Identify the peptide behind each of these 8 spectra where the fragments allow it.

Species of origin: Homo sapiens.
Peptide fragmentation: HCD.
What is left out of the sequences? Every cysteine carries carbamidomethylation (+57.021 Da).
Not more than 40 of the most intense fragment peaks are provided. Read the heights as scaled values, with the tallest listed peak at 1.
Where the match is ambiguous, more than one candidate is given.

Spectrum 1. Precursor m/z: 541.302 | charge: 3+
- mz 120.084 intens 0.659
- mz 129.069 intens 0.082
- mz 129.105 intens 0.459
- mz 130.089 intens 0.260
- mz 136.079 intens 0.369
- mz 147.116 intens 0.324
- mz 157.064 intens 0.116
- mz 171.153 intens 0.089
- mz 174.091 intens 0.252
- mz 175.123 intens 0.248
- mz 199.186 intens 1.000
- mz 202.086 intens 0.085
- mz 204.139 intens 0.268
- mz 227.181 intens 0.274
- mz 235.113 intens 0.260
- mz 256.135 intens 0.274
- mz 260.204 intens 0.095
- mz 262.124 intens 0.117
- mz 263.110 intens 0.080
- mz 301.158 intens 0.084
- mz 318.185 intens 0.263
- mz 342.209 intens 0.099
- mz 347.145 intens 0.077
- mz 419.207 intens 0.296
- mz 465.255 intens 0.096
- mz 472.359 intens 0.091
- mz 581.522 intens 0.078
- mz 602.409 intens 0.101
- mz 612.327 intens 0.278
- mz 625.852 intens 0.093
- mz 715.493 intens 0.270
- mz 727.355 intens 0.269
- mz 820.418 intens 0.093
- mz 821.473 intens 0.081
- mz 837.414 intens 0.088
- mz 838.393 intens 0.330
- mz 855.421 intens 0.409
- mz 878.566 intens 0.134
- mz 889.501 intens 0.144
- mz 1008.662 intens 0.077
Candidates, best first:
- [Carbamyl]-KIQKLLQDFFNGK | 55%
- something else | 45%
Annotation:
727.355,y6+

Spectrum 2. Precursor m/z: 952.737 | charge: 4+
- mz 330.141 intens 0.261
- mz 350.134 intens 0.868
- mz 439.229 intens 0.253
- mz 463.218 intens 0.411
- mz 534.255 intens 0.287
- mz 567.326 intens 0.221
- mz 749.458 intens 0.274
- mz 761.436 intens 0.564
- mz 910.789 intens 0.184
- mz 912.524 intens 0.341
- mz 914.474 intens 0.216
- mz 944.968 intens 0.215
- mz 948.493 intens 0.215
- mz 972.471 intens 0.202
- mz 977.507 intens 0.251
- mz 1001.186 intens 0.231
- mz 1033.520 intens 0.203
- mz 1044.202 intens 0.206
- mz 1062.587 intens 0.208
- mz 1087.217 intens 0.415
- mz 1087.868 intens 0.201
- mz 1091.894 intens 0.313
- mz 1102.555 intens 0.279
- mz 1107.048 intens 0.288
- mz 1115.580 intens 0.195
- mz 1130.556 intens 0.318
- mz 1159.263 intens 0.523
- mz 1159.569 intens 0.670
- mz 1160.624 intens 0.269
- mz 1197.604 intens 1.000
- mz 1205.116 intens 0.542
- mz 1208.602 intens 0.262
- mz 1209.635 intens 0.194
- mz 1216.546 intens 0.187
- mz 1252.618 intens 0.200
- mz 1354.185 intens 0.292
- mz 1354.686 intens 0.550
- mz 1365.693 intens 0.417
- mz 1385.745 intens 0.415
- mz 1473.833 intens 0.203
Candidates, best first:
- DAYLAPNNLKPVVAEFYGSKEDPQTFYYAVAVVK picked at isotope +1 | 85%
- something else | 15%
Calculated mass: 3805.9243 Da
Annotation:
1197.604,b11+
350.134,b3+
1354.686,y24++ iso1
1365.693,b25-H2O++
1385.745,y12+
463.218,b4+
912.524,y8+
1091.894,y29+++
1354.185,y24++
534.255,b5+
749.458,y7+
1160.624,y10+
439.229,internal PNNL
567.326,internal PNNLK
914.474,y16-NH3++
944.968,b17-NH3++
972.471,b9+
1115.580,y30+++

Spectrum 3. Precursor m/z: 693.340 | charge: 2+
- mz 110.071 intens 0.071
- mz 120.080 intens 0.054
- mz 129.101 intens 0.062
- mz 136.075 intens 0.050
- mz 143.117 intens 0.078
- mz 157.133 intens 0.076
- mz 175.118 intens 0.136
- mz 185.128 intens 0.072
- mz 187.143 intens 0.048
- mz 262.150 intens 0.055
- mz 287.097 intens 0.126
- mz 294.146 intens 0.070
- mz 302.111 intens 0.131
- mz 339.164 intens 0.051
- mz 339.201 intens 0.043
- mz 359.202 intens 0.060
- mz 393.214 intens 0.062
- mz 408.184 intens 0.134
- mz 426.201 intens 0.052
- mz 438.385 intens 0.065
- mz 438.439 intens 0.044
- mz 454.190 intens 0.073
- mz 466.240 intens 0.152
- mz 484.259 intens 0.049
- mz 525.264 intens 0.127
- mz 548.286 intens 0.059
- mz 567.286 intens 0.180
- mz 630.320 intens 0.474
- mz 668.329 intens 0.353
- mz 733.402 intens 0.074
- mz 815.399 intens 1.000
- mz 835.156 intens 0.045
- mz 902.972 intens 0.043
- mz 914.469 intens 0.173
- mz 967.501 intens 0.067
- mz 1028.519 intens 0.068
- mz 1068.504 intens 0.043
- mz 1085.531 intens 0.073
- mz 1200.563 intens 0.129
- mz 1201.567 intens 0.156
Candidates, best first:
- LADGNVFTTGFSR picked at isotope +1 | 90%
Calculated mass: 1383.6783 Da
Annotation:
815.399,y7+
668.329,y6+
567.286,y5+
914.469,y8+
1201.567,y11+ iso1
466.240,y4+
175.118,y1+
1200.563,y11+
287.097,internal DGN
157.133,a2+
1085.531,y10+
454.190,b5-NH3+
185.128,b2+
1028.519,y9+
262.150,y2+
120.080,imm F
339.164,b4-H2O+
1068.504,y10-NH3+

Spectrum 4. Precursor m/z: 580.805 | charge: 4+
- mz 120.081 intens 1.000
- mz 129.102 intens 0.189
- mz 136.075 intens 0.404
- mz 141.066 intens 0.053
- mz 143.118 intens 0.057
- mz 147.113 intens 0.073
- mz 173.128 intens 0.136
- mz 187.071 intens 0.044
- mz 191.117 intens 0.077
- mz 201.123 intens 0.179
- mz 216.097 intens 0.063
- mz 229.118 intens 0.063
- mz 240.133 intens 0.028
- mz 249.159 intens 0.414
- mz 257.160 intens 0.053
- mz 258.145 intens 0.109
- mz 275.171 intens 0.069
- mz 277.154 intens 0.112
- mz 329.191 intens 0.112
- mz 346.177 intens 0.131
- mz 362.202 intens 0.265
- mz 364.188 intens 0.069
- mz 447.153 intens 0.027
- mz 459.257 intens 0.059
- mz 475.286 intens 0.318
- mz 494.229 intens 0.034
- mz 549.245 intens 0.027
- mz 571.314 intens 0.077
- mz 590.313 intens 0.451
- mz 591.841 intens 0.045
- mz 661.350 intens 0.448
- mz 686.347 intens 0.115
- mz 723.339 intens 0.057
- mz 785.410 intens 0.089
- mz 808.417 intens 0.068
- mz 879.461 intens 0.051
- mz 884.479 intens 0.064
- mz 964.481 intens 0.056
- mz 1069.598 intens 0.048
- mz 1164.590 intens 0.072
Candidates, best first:
- LYSLLQTQHALGDAFADLSQK picked at isotope +1 | 90%
Calculated mass: 2318.1907 Da
Annotation:
120.081,imm F
590.313,y5+
661.350,y6+
249.159,a2+
136.075,imm Y
475.286,y4+
362.202,y3+
129.102,y1-H2O+
201.123,internal SL
173.128,internal SL-CO
346.177,b3-H2O+
277.154,b2+
258.145,y2-NH3+
147.113,y1+
1164.590,y11+
364.188,b3+
275.171,y2+
808.417,y7+
216.097,internal SQ
229.118,internal DL
459.257,b4-H2O+
257.160,y2-H2O+
879.461,y8+
187.071,internal DA

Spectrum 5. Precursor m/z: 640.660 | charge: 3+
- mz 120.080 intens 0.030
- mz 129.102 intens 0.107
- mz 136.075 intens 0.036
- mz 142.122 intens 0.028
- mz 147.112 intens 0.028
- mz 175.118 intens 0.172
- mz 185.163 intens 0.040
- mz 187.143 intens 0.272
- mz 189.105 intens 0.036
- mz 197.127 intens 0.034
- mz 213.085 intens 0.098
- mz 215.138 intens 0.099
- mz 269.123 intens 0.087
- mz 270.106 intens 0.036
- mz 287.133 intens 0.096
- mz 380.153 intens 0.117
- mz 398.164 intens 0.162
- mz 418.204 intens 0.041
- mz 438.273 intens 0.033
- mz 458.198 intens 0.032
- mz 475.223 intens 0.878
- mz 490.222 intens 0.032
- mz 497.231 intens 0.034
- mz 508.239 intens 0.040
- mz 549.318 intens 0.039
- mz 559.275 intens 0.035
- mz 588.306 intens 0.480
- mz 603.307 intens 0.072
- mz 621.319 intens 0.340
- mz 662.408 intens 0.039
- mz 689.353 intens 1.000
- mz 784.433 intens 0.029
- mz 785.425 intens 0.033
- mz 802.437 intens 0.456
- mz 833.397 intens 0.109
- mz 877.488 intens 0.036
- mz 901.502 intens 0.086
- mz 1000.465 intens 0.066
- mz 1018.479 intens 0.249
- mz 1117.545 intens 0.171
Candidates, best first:
- KSYELPDGQVITIGNER picked at isotope +1 | 90%
Calculated mass: 1917.9796 Da
Annotation:
689.353,y6+
475.223,y4+
588.306,y5+
802.437,y7+
621.319,b5+
187.143,internal IT-CO
1018.479,b9+
175.118,y1+
1117.545,b10+
398.164,internal PDGQ
833.397,b7+
215.138,internal IT
213.085,internal PD
287.133,y2-NH3+
901.502,y8+
603.307,b5-H2O+
1000.465,b9-H2O+
418.204,y3+
508.239,b4+
270.106,internal PDG
136.075,imm Y
559.275,b10++
197.127,internal IT-H2O
497.231,internal PDGQV
490.222,b4-H2O+
458.198,y4-NH3+
784.433,y7-H2O+

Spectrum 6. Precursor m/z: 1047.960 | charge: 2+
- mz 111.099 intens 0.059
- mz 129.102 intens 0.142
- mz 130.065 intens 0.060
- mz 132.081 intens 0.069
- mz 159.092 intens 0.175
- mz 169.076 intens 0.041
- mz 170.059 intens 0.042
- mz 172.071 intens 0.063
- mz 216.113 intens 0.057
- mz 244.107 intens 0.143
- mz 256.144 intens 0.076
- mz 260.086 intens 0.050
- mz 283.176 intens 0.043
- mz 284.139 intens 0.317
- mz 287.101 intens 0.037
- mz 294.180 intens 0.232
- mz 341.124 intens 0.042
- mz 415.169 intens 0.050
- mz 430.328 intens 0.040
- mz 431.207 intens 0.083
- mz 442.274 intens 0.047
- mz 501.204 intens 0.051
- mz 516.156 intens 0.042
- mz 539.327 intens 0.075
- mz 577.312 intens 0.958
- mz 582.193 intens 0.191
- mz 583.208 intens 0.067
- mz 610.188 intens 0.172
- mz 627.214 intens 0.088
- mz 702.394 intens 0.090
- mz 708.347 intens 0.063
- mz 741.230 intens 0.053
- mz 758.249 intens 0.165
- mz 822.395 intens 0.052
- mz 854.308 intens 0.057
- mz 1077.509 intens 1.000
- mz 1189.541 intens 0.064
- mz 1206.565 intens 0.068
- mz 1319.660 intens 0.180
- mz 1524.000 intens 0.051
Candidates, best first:
- GWNGDNMLEPSANMPWFK picked at isotope +1 | 90%
Calculated mass: 2092.9135 Da
Annotation:
1077.509,y9+
577.312,y4+
284.139,internal PW
294.180,y2+
1319.660,y11+
159.092,imm W
758.249,b7-NH3+
244.107,b2+
129.102,y1-H2O+
627.214,b6-NH3+
431.207,internal PWF
256.144,internal PW-CO
1206.565,y10+
1189.541,y10-NH3+
172.071,internal NG
708.347,y5+
216.113,a2+
822.395,y6+
415.169,b4+
341.124,b3-NH3+

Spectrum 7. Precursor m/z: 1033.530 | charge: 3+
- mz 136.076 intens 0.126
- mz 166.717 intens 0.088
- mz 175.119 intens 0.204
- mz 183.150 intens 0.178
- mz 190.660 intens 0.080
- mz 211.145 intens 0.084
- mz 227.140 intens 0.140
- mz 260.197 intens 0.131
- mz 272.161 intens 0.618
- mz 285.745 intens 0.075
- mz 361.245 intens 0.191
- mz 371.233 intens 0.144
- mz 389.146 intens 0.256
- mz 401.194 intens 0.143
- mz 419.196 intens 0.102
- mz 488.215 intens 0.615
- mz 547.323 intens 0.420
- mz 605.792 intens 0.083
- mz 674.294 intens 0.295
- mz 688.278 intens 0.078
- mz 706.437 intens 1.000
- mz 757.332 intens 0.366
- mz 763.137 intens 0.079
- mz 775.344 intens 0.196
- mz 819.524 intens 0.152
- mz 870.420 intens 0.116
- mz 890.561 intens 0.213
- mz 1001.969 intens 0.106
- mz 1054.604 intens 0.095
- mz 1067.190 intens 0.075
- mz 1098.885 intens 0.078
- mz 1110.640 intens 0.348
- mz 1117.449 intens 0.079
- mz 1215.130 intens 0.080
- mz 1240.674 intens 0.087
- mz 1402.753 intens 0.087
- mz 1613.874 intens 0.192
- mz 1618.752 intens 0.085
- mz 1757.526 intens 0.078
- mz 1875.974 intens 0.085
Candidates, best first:
- TGIVM[Oxidation]DSGDGVTHTVPIYEGYALPHAILR | 90%
Calculated mass: 3097.5543 Da
Annotation:
706.437,y6+
272.161,b3+
1110.640,y10+
890.561,y8+
175.119,y1+
819.524,y7+
371.233,b4+
136.076,imm Y
1402.753,y12+

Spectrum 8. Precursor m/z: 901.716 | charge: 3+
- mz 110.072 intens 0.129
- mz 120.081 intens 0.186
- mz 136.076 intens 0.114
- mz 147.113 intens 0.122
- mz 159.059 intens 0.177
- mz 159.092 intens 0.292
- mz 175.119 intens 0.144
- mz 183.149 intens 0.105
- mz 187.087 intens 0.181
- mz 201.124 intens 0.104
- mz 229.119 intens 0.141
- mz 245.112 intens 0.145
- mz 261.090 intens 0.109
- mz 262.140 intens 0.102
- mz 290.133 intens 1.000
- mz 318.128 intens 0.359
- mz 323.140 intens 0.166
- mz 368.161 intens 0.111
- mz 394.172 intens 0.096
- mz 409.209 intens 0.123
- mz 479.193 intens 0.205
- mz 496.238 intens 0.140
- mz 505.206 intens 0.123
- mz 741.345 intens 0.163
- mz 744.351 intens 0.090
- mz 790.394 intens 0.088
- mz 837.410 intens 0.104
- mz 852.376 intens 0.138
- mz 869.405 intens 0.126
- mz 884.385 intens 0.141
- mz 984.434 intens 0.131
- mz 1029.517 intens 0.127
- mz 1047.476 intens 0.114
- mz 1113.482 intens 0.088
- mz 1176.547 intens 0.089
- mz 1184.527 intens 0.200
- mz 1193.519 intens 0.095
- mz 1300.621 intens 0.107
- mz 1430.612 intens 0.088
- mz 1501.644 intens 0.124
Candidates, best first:
- MWFDNQIHEADTTEDQSGTSFDK picked at isotope +1 | 75%
- MWFDN[Deamidated]QIHEADTTEDQSGTSFDK | 5%
- something else | 20%
A deamidated peptide is hard to tell from a heavier isotope of the unmodified one.
Annotation (top candidate):
290.133,a2+
318.128,b2+
159.092,imm W
120.081,imm F
741.345,y7+
245.112,y2-NH3+
884.385,y16++
496.238,y4+
852.376,y8-NH3+
984.434,y9+
110.072,imm H
869.405,y8+
1501.644,y14+
409.209,y3+
505.206,internal FDNQ
147.113,y1+
262.140,y2+
1430.612,y13+
1113.482,y10+